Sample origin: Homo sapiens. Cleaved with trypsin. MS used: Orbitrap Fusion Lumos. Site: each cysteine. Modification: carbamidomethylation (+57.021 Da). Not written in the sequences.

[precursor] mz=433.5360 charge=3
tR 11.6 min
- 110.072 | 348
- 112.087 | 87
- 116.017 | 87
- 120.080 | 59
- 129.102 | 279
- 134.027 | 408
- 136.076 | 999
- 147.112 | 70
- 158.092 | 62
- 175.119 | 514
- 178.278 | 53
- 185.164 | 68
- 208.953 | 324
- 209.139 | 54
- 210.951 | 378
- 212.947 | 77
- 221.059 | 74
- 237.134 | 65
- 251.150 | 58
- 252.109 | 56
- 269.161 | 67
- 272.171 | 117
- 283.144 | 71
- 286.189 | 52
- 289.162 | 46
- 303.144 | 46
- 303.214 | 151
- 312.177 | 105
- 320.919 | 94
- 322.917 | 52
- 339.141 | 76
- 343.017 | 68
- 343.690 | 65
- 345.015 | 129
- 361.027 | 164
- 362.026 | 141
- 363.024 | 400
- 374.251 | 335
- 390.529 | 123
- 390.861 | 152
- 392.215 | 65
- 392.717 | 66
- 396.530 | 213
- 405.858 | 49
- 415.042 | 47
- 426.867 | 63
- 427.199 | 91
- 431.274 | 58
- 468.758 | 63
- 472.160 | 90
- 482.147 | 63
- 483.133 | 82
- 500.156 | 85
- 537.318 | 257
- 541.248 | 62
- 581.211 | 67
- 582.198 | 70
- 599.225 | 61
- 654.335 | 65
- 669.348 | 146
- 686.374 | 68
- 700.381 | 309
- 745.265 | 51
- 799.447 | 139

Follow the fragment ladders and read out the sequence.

Precursor m/z = 433.5360, charge = 3+, neutral mass = 1297.586 Da.

y series read C-terminus first; origin at water plus a proton (19.018):
y1 175.119: +156.101 = R
y2 303.214: +128.095 = K
y3 374.251: +71.037 = A
y4 537.318: +163.067 = Y
y5 700.381: +163.063 = Y
y6 799.447: +99.066 = V
MH+ exceeds the last y ion by 499.15, corresponding to an open gap

Beginning at a proton (1.007), read the b ions from the N-terminus:
b ion 500.156: +499.149 = an open gap
b ion 599.225: +99.069 = V

Combined: {499.149}VYYAKR. These steps give only the mass of each gap.

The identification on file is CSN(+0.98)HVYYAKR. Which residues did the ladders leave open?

Gap 499.149 -> C(+57.02)SN(+0.98)H (499.149)
The peptide's calculated mass is 1297.587 Da.

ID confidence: firm
Annotation: 175.12 y1, 303.21 y2, 374.25 y3, 537.32 y4, 269.16 y4++, 700.38 y5, 799.45 y6, 468.76 y7++, 500.16 b4, 599.23 b5, 158.09 y1-NH3, 286.19 y2-NH3, 482.15 b4-H2O, 483.13 b4-NH3, 581.21 b5-H2O, 582.20 b5-NH3, 745.27 b6-NH3, 472.16 a4, 209.14 internal-HV-CO, 237.13 internal-HV, 110.07 immonium H, 112.09 immonium R-NH3, 136.08 immonium Y